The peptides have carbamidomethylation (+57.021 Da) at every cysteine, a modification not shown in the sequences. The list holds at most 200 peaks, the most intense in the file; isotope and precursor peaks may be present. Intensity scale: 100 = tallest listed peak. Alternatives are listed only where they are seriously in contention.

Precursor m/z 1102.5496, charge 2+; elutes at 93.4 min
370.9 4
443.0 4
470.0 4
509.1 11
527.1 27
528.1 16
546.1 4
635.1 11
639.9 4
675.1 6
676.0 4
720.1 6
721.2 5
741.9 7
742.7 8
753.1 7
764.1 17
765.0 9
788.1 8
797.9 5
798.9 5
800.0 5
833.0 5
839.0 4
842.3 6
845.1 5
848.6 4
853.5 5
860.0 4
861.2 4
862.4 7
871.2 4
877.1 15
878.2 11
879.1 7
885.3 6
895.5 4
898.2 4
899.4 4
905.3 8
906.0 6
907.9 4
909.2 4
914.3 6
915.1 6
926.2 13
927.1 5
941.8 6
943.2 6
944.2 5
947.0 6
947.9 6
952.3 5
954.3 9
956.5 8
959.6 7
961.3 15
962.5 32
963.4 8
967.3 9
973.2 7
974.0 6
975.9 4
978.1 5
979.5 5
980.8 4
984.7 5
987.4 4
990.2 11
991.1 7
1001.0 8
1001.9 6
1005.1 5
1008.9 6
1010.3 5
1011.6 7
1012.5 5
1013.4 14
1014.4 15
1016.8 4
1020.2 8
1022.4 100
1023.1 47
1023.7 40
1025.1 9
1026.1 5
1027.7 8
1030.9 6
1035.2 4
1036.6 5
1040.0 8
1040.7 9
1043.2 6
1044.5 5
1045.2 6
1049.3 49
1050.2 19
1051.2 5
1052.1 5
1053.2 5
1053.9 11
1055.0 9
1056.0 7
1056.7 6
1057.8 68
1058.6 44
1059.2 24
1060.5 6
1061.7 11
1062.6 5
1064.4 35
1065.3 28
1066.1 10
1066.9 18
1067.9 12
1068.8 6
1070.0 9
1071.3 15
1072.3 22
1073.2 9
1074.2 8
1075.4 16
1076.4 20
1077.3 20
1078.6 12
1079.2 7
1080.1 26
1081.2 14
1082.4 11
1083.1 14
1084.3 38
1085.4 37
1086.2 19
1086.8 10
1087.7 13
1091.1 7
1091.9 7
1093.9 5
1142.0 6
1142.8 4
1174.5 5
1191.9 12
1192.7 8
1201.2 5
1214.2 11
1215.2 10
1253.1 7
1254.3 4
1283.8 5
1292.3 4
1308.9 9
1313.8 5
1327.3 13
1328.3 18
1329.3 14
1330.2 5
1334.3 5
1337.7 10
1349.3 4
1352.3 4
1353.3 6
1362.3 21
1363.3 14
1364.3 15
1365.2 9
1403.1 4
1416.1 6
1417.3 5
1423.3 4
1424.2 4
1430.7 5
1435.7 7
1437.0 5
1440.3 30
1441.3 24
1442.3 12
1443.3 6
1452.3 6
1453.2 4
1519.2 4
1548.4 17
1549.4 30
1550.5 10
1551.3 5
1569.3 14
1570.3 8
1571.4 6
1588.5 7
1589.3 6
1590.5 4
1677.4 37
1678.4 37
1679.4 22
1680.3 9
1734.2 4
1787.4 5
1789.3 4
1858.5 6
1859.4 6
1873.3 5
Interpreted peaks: 635.1 is y7, 764.1 is y8 +E, 877.1 is y9 +I, 990.2 is y10 +L, 1677.4 is y16, 527.1 is b5, 753.1 is b7 +PE, 1214.2 is b11, 1327.3 is b12 +L, 1440.3 is b13 +I, 1787.4 is b16 +ESM, 1858.5 is b17 +A, 860.0 is y9-NH3, 509.1 is b5-H2O, 1083.1 is b10-H2O, 765.0 is y8 M+1, 878.2 is y9 M+1, 991.1 is y10 M+1, 1215.2 is b11 M+1, 1441.3 is b13 M+1, 1678.4 is y16 M+1, 1859.4 is b17 M+1
Top candidate: TQTPVPEGYQLLIESMANAAA (prob. 0.90)
Mods: none
Calculated mass: 2203.0831 Da
Mass error: +0.7 ppm
Matched intensity: 15%
Residues whose order the peaks leave open: T1-V5, P6-E7, G8-L11, S15-M16, N18-A21

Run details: Cleavage enzyme: trypsin. Fragmentation method: CID. Low-resolution MS/MS; allow 0.5 m/z on fragment masses.